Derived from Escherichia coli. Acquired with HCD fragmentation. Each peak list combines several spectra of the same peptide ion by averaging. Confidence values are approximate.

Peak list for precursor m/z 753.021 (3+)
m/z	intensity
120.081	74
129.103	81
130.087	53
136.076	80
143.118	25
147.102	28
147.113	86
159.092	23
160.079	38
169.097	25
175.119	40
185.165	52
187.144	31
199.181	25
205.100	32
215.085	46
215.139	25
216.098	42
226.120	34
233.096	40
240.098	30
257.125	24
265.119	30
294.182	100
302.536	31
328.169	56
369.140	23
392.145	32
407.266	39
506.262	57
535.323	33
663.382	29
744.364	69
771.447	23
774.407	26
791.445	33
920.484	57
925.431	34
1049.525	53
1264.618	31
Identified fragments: 147.113 y1, 294.182 y2, 407.266 y3, 535.323 y4, 663.382 y5, 791.445 y6, 920.484 y7, 1049.525 y8, 1264.618 y10, 233.096 b2, 129.103 y1-H2O, 130.087 y1-NH3, 215.085 b2-H2O, 328.169 b3-H2O, 205.100 a2, 187.144 internal TI-CO, 215.139 internal TI, 216.098 internal SQ, 257.125 internal QQ, 120.081 imm. F
Top candidate: MTIMDSGSGLSQEEQQQLFK - almost certain
PTMs: none
Formula: C94H153N25O35S2
Intensity explained: 57%
Cleavages seen: 10 of 19
From protein: Sensor protein EvgS (evgS, P30855)
Position in protein: 867-886
Organism: Escherichia coli
Order not fixed by the main ion series: M1-T2, I3-L10, S11-Q12